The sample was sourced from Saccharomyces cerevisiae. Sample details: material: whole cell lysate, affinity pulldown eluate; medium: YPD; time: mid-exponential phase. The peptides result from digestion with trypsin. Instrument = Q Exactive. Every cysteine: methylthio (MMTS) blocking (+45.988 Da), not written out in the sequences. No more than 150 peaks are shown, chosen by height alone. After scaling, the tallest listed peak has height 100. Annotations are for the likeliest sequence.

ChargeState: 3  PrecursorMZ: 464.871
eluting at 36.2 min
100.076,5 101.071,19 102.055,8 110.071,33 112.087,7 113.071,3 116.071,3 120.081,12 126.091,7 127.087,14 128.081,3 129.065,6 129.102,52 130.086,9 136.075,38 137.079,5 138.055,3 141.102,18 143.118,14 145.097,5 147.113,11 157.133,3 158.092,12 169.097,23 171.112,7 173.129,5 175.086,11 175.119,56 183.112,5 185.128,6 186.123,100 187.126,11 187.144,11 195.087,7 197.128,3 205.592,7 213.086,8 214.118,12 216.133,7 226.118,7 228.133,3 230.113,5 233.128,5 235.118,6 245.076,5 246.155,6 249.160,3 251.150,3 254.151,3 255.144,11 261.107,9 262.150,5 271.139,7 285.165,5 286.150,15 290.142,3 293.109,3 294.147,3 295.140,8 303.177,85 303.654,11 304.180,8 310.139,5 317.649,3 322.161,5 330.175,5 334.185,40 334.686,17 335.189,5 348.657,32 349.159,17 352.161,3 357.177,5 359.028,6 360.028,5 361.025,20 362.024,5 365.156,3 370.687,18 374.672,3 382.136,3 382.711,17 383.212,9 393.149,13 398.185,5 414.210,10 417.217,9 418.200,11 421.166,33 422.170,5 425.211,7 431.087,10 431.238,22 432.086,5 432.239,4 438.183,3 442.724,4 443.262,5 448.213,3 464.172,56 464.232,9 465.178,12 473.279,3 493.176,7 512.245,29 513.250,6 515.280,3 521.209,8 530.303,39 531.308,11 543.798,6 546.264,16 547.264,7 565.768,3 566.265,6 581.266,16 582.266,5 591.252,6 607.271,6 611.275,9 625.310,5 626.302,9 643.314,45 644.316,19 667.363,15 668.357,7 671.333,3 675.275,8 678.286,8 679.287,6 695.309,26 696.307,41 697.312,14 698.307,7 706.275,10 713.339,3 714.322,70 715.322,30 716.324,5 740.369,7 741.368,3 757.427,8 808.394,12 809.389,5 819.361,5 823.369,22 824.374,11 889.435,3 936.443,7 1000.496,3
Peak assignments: 101.071 -> immonium Q, 110.071 -> immonium H, 112.087 -> immonium R-NH3, 136.075 -> immonium Y, 137.079 -> immonium Y isotope, 158.092 -> y1-NH3, 175.119 -> y1, 285.165 -> y2-H2O, 286.150 -> y2-NH3, 293.109 -> b5++, 303.177 -> y2, 304.180 -> y2 isotope, 393.149 -> b4-CH4SO, 418.200 -> y3, 521.209 -> b5-CH4SO, 565.768 -> y9++, 581.266 -> y4, 582.266 -> y4 isotope, 678.286 -> y5-NH3, 679.287 -> y5-NH3 isotope, 695.309 -> y5, 808.394 -> y6, 936.443 -> y7
Likeliest peptide: M(ox)N(deam)GHQLNYDQR (85%)
Chemical formula: C56H85N19O21S | Monoisotopic mass: 1391.5888 Da | Share of listed intensity explained: 22% | Organism: Saccharomyces cerevisiae